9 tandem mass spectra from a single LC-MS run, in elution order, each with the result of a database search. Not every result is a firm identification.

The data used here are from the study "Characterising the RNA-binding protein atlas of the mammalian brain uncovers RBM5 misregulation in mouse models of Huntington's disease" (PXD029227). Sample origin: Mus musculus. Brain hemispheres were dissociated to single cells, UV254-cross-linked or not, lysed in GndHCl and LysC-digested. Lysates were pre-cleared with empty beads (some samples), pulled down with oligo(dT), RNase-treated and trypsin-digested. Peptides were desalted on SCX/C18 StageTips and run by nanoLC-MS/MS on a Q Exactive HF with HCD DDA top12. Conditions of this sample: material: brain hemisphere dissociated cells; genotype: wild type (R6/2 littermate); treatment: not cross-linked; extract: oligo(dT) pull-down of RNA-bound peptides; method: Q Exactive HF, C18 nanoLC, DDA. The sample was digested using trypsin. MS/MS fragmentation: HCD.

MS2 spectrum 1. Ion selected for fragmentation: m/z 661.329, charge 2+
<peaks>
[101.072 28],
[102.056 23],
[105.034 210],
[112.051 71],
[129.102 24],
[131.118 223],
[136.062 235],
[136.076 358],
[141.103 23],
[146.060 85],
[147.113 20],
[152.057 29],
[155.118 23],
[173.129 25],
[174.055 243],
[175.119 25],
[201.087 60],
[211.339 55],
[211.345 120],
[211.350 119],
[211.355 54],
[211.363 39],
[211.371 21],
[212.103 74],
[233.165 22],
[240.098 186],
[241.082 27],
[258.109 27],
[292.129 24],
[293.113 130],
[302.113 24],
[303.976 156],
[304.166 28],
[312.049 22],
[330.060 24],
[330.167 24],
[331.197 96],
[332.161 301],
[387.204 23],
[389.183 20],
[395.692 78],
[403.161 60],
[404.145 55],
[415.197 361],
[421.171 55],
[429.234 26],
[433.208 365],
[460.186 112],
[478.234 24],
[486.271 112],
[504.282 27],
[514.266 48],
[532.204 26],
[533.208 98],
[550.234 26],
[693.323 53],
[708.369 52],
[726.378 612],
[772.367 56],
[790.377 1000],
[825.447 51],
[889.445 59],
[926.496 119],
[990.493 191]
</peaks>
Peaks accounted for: 147.113: y1 +K, 331.197: y3 +PS, 478.234: y4 +M[Oxidation], 693.323: y6 +TN, 790.377: y7 +P, 395.692: y7^2+, 889.445: y8 +V, 990.493: y9 +T, 332.161: b2 +LW[Dioxidation], 433.208: b3 +T, 129.102: y1-H2O, 726.378: y7-CH4SO, 772.367: y7-H2O, 825.447: y8-CH4SO, 926.496: y9-CH4SO, 415.197: b3-H2O, 514.266: b4-H2O, 304.166: a2, 460.186: int. PTNM[Oxidation]
Leading candidate: LW[Dioxidation]TVPTNM[Oxidation]PSK
Probability: 0.85

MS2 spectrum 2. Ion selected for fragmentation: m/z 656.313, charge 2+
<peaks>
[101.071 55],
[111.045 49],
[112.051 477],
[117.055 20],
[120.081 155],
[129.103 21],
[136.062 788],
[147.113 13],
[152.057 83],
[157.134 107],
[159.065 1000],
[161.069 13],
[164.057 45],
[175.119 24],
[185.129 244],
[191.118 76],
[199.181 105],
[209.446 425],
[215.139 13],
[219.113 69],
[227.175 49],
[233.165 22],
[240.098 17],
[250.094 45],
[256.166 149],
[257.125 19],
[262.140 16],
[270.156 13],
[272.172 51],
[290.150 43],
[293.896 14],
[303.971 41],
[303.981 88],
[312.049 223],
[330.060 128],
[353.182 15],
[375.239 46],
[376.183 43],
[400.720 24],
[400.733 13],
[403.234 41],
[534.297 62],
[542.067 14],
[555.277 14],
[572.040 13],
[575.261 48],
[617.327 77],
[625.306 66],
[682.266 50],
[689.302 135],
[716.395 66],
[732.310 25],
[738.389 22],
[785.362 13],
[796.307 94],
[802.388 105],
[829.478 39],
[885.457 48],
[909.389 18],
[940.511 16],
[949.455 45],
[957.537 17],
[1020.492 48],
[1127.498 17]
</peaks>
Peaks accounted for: 175.119: y1 +R, 272.172: y2 +P, 682.266: y5 +SM[Dioxidation]C[Carbamidomethyl], 796.307: y6 +N, 909.389: y7 +L, 1127.498: y9 +AF, 185.129: b2 +LA, 256.166: b3 +A, 403.234: b4 +F, 157.134: a2, 375.239: a4, 120.081: imm F
Leading candidate: LAAFLNSM[Dioxidation]C[Carbamidomethyl]PR
Probability: 0.75

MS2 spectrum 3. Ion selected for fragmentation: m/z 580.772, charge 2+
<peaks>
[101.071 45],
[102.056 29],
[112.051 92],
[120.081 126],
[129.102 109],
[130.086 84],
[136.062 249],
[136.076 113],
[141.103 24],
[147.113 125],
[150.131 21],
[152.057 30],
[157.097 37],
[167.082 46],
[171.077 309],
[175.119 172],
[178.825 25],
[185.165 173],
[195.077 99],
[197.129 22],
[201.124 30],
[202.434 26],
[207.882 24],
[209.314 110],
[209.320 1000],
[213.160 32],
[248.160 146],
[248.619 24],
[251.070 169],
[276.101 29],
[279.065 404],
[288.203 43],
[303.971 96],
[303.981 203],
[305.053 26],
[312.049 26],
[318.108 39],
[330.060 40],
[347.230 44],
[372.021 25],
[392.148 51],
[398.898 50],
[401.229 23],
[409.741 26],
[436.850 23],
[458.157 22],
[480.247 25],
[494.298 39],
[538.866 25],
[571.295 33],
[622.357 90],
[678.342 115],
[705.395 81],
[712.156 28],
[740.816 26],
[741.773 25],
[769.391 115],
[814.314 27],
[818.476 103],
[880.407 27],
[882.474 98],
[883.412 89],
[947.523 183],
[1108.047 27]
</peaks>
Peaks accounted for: 147.113: y1 +K, 248.160: y2 +T, 347.230: y3 +V, 494.298: y4 +F, 622.357: y5 +Q, 769.391: y6 +M[Oxidation], 882.474: y7 +L, 279.065: b2 +DM[Dioxidation], 392.148: b3 +L, 814.314: b6 +M[Oxidation]QF, 129.102: y1-H2O, 130.086: y1-NH3, 705.395: y6-CH4SO, 818.476: y7-CH4SO, 251.070: a2, 101.071: imm Q, 120.081: imm F
Leading candidate: DM[Dioxidation]LM[Oxidation]QFVTK
Probability: 0.85

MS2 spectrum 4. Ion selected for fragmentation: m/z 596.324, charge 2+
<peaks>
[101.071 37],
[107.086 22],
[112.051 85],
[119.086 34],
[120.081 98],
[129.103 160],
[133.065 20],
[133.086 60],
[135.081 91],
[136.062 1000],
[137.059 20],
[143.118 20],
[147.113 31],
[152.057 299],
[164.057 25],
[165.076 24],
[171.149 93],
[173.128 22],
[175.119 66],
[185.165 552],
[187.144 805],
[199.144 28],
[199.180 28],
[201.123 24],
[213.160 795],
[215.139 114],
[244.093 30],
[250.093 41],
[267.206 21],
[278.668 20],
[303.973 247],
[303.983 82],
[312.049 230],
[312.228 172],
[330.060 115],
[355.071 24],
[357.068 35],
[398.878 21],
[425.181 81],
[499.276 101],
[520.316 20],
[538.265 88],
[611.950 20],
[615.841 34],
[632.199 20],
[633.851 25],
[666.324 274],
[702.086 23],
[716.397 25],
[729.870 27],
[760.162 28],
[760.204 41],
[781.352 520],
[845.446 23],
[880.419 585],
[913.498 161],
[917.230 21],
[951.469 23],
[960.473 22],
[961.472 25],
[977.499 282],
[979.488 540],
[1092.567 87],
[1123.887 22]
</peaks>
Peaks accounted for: 175.119: y1 +R, 425.181: y3 +SM[Dioxidation], 538.265: y4 +L, 666.324: y5 +Q, 781.352: y6 +D, 880.419: y7 +V, 979.488: y8 +V, 1092.567: y9 +L, 213.160: b2 +VL, 312.228: b3 +V, 961.472: y8-H2O, 185.165: a2, 171.149: int. VV-CO, 173.128: int. LS-CO, 199.144: int. VV, 201.123: int. LS, 244.093: int. DQ, 101.071: imm Q
Leading candidate: VLVVDQLSM[Dioxidation]R
Probability: 0.90

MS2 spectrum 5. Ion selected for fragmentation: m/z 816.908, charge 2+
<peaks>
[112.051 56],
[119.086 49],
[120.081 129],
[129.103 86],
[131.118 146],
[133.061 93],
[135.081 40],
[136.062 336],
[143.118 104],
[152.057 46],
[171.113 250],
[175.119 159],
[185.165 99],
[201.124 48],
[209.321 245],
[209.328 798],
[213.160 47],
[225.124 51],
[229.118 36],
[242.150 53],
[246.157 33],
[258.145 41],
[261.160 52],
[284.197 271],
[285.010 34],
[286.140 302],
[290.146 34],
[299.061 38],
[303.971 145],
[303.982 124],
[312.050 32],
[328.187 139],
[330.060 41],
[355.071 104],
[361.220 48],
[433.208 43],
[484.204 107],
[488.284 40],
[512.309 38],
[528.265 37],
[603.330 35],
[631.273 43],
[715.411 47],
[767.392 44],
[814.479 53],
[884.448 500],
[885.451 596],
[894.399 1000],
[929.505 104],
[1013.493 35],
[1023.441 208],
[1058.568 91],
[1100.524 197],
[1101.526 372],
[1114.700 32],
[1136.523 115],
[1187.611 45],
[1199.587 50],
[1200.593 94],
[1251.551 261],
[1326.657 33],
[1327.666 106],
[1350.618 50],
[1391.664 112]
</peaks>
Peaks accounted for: 175.119: y1 +R, 246.157: y2 +A, 488.284: y4 +LE, 884.448: y8, 1013.493: y9 +E, 1100.524: y10 +S, 1199.587: y11 +V, 286.140: b3 +GDI, 433.208: b4 +F, 258.145: a3, 120.081: imm F, 885.451: y8 M+1, 1101.526: y10 M+1, 1200.593: y11 M+1
Leading candidate: GDIFVSEPSPDLEAR picked at isotope +1
Probability: 0.90

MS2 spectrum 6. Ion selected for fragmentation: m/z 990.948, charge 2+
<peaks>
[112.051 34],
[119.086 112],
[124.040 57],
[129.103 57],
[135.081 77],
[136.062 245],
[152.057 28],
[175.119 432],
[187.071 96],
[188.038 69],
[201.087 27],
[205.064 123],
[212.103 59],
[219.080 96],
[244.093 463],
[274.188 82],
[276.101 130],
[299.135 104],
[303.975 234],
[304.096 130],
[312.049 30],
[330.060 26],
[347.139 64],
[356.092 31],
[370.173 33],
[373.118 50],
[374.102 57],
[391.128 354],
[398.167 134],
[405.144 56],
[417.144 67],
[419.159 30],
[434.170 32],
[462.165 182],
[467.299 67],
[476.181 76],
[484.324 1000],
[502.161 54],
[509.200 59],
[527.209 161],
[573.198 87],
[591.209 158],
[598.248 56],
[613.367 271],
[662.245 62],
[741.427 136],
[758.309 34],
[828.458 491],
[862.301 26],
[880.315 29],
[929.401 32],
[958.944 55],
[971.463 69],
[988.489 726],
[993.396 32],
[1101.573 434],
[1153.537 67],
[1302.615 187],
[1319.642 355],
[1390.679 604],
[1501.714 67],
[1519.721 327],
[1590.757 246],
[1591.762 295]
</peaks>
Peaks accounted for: 175.119: y1 +R, 274.188: y2 +V, 484.324: y4 +PL, 613.367: y5 +E, 741.427: y6 +Q, 828.458: y7 +S, 988.489: y8 +C[Carbamidomethyl], 1101.573: y9 +L, 1319.642: y10 +W[Dioxidation], 1390.679: y11 +A, 1519.721: y12 +E, 1590.757: y13 +A, 187.071: b2 +DA, 244.093: b3 +G, 391.128: b4 +M[Oxidation], 462.165: b5 +A, 591.209: b6 +E, 662.245: b7 +A, 880.315: b8 +W[Dioxidation], 993.396: b9 +L, 467.299: y4-NH3, 971.463: y8-NH3, 1302.615: y10-NH3, 1501.714: y12-H2O, 373.118: b4-H2O, 398.167: b5-CH4SO, 527.209: b6-CH4SO, 573.198: b6-H2O, 598.248: b7-CH4SO, 862.301: b8-H2O, 929.401: b9-CH4SO, 434.170: a5, 958.944: precursor-CH4SO^2+, 201.087: int. AE, 205.064: int. GM[Oxidation], 219.080: int. M[Oxidation]A, 276.101: int. AGM[Oxidation], 347.139: int. AGM[Oxidation]A, 405.144: int. GM[Oxidation]AE, 419.159: int. EAW[Dioxidation], 1591.762: y13 M+1
Leading candidate: DAGM[Oxidation]AEAW[Dioxidation]LC[Carbamidomethyl]SQEPLVR
Probability: 0.90

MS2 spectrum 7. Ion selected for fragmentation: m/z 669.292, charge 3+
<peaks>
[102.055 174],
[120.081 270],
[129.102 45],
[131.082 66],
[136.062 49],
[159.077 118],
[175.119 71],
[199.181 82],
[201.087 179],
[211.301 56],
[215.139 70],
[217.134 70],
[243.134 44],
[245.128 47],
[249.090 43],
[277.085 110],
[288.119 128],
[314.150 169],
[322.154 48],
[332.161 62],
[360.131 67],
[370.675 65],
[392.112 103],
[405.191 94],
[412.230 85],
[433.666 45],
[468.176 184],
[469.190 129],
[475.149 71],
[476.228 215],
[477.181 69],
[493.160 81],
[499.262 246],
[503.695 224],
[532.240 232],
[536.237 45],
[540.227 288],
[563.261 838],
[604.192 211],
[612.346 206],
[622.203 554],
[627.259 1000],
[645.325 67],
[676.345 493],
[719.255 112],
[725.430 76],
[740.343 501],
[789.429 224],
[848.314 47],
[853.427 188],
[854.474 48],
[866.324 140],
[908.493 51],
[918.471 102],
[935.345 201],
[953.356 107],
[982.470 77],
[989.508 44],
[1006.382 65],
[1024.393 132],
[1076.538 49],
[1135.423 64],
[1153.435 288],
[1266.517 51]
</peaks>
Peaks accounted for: 175.119: y1 +R, 469.190: y3 +MM[Dioxidation], 540.227: y4 +A, 627.259: y5 +S, 740.343: y6 +L, 370.675: y6^2+, 853.427: y7 +L, 982.470: y8 +E, 277.085: b2 +M[Oxidation]E, 392.112: b3 +D, 493.160: b4 +T, 622.203: b5 +E, 719.255: b6 +P, 866.324: b7 +F, 953.356: b8 +S, 1024.393: b9 +A, 1153.435: b10 +E, 1266.517: b11 +L, 475.149: b4-H2O, 604.192: b5-H2O, 848.314: b7-H2O, 935.345: b8-H2O, 1006.382: b9-H2O, 1135.423: b10-H2O, 249.090: a2, 131.082: int. SA-CO, 159.077: int. SA, 201.087: int. AE, 215.139: int. EL-CO, 217.134: int. PF-CO, 243.134: int. EL, 245.128: int. PF, 288.119: int. SAE, 314.150: int. PFS-H2O, 332.161: int. PFS, 532.240: int. PFSAE, 645.325: int. PFSAEL, 102.055: imm E, 120.081: imm F
Leading candidate: M[Oxidation]EDTEPFSAELLSAMM[Dioxidation]R
Probability: 0.50
Other contenders: M[Oxidation]EDTEPFSAELLSAM[Dioxidation]MR (confidence 0.35)

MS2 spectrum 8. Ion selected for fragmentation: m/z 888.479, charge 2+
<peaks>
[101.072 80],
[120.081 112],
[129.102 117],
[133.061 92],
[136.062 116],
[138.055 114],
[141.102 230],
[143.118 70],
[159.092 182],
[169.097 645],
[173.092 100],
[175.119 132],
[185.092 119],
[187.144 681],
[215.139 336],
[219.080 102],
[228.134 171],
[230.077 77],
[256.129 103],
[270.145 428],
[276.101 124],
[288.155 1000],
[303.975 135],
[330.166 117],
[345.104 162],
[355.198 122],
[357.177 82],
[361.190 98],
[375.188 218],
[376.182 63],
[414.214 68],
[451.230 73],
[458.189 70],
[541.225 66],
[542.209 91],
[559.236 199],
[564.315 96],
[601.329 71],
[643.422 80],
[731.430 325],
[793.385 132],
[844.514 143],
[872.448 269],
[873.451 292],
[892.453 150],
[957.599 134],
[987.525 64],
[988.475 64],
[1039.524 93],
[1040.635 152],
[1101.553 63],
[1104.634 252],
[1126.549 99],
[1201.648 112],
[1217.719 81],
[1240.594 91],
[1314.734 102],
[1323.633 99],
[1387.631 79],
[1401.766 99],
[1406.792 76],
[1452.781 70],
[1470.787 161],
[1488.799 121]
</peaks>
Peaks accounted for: 731.430: y7, 844.514: y8 +I, 957.599: y9 +L, 1104.634: y10 +M[Oxidation], 1217.719: y11 +I, 215.139: b2 +TL, 330.166: b3 +D, 559.236: b5 +ND, 1040.635: y10-CH4SO, 1314.734: y12-H2O, 541.225: b5-H2O, 542.209: b5-NH3, 187.144: a2, 270.145: int. LSS-H2O, 288.155: int. LSS, 345.104: int. DND, 458.189: int. LDND
Leading candidate: TLDNDIM[Oxidation]LIKLSSPVT
Probability: 0.90

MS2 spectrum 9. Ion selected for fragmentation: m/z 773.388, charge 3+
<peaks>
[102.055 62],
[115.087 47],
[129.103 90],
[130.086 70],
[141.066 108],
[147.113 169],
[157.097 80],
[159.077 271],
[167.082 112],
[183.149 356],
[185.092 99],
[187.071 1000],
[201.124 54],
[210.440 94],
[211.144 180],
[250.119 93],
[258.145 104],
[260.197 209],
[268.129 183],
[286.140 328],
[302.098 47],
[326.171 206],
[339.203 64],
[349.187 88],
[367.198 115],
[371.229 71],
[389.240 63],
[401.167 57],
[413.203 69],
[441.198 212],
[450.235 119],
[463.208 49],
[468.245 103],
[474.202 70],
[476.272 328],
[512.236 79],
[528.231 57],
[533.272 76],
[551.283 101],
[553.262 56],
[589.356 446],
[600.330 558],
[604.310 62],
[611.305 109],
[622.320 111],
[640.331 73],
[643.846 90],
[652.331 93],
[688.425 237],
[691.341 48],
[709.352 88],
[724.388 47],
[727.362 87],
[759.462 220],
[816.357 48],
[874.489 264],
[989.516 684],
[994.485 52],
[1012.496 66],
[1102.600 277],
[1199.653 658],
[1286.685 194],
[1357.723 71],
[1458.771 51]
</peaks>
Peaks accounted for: 147.113: y1 +K, 260.197: y2 +L, 389.240: y3 +E, 476.272: y4 +S, 589.356: y5 +L, 688.425: y6 +V, 759.462: y7 +A, 874.489: y8 +D, 989.516: y9 +D, 1102.600: y10 +L, 1199.653: y11 +P, 600.330: y11^2+, 1286.685: y12 +S, 643.846: y12^2+, 1357.723: y13 +A, 1458.771: y14 +T, 187.071: b2 +GE, 286.140: b3 +V, 129.103: y1-H2O, 130.086: y1-NH3, 371.229: y3-H2O, 268.129: b3-H2O, 159.077: a2, 258.145: a3, 157.097: int. SP-CO, 167.082: int. SP-H2O, 183.149: int. PL-CO, 185.092: int. SP, 201.124: int. TV, 211.144: int. PL, 302.098: int. DDA, 326.171: int. PLD, 401.167: int. DDAV, 413.203: int. SPLD, 441.198: int. PLDD, 474.202: int. VP[Oxidation]C[Carbamidomethyl]T, 512.236: int. PLDDA, 611.305: int. PLDDAV, 102.055: imm E
Leading candidate: GEVP[Oxidation]C[Carbamidomethyl]TVTTASPLDDAVLSELK
Probability: 0.70